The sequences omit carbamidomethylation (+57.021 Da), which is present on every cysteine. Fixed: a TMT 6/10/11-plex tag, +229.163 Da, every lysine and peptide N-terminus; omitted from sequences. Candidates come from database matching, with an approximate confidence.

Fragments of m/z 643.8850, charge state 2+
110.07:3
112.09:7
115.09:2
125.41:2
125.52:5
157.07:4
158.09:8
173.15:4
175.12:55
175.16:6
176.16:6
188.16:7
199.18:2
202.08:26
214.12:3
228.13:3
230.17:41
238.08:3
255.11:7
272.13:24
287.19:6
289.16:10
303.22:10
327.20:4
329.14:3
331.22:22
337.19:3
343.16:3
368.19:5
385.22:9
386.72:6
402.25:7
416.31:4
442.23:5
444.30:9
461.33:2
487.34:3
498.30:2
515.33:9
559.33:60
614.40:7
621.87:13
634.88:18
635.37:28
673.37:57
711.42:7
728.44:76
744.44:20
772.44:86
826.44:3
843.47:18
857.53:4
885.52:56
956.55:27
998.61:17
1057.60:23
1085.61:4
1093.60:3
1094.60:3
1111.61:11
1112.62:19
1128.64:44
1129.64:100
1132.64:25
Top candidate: TLDNVLINR
ID confidence: 99%
Calculated mass: 1285.7557 Da
Error: -0.2 ppm
Matched intensity: 68%
Bond coverage: 8 of 8
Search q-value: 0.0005
Source protein: Prevent-host-death protein (EU348_00995, A0A411DHI6)
Protein positions: 53-61
Residues whose order the peaks leave open: none
Fragment assignments:
772.44 b_5
728.44 y_6
559.33 b_3
673.37 b_4
885.52 b_6
175.12 y_1
230.17 intact tag
635.37 p-NH3++
956.55 y_8
272.13 y_2-NH3
331.22 b_1
744.44 a_5
634.88 p-H2O++
843.47 y_7
998.61 b_7
303.22 a_1
289.16 y_2
385.22 y_3-NH3
444.30 b_2
515.33 y_4
158.09 y_1-NH3
112.09 immonium R-NH3
402.25 y_3
711.42 y_6-NH3
614.40 y_5
442.23 internal LDNV
857.53 a_6
416.31 a_2
327.20 internal NVL
228.13 internal IN
329.14 internal DNV
343.16 internal LDN
214.12 internal NV
826.44 y_7-NH3
498.30 y_4-NH3

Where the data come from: Origin (species): Chryseobacterium sp. P567. The sample: strain: WX1; material: cells; time: 24 h; medium: doxycycline degradation medium. The sample was digested using trypsin. Acquired on Orbitrap Exploris 480 with HCD.